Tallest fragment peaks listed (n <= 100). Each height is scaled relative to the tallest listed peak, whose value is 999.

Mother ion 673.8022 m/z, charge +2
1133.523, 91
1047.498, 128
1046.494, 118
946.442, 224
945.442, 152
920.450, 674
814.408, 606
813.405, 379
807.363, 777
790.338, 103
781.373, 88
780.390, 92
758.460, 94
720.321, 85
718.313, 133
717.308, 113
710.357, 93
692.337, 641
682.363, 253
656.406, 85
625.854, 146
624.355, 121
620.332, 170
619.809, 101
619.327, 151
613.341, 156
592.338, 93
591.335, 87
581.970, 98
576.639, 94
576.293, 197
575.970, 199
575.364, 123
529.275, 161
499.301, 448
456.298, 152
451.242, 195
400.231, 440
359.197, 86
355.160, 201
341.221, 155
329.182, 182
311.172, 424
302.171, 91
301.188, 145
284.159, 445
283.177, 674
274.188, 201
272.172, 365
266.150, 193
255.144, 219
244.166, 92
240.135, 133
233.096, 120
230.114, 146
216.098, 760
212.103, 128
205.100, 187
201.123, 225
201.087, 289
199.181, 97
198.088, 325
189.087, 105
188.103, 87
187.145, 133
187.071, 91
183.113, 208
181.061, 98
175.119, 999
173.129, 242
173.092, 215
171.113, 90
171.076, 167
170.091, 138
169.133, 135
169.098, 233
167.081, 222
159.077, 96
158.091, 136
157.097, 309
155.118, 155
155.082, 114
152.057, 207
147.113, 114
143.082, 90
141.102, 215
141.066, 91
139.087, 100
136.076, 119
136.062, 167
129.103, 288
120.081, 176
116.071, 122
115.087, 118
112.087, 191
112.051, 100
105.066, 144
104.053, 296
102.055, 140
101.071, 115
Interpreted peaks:
102.06	imm. E
112.09	imm. R-NH3
136.08	imm. Y
158.09	y1-NH3+
175.12	y1+
188.10	a3+
198.09	b3-H2O+
216.10	b3+
274.19	y2+
301.19	a4+
311.17	b4-H2O+
329.18	b4+
400.23	y4-H3PO4+
529.28	y5-H3PO4+
692.34	y6-H3PO4+
807.36	y7-H3PO4+
920.45	y8-H3PO4+
Match: GGTIIDYEGS(ph)VR
How sure: 99%
Elemental formula: C54H88N15O23P
Residues the ladder does not order: G1-T3, I5-S10

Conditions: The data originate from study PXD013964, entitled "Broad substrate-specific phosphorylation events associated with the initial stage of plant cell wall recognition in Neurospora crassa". The analysed material came from Neurospora crassa. Experimental condition: strain: FGSC 2489; genotype: wild type; medium: Vogel's salts, pre-grown on 2% sucrose; treatment: glucomannodextrins; dose: 2 mM; time: 2 minute; extract: IMAC phosphopeptide enrichment. Acquisition was done on Q Exactive.